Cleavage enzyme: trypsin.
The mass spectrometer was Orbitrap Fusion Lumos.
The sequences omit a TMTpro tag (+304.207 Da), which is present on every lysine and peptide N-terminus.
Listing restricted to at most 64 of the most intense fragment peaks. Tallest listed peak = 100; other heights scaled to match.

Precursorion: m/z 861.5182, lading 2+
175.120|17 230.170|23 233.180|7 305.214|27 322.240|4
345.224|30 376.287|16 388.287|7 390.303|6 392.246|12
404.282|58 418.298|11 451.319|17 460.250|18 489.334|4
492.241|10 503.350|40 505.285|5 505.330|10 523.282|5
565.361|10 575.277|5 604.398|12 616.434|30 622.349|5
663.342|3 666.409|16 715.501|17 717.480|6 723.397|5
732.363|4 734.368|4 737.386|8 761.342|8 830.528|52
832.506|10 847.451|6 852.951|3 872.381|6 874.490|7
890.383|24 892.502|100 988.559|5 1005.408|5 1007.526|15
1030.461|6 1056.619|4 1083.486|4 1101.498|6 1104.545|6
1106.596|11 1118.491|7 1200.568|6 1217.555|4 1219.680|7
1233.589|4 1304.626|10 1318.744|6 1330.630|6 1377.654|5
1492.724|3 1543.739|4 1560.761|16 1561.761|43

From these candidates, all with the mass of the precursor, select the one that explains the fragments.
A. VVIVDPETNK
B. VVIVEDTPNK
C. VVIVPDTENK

Pick A, VVIVDPETNK. b and y ions matched: 14 for A, 10 for B and 10 for C.

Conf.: high
Fragment matches:
whole tag 305.21
a1 376.29
b1 404.28
y1 451.32
b2 503.35
y2 565.36
b3 616.43
y3 666.41
b4 715.50
b5 830.53
y5-H2O 874.49
y5 892.50
y6 1007.53
b7 1056.62
y7 1106.60
y8 1219.68
y9 1318.74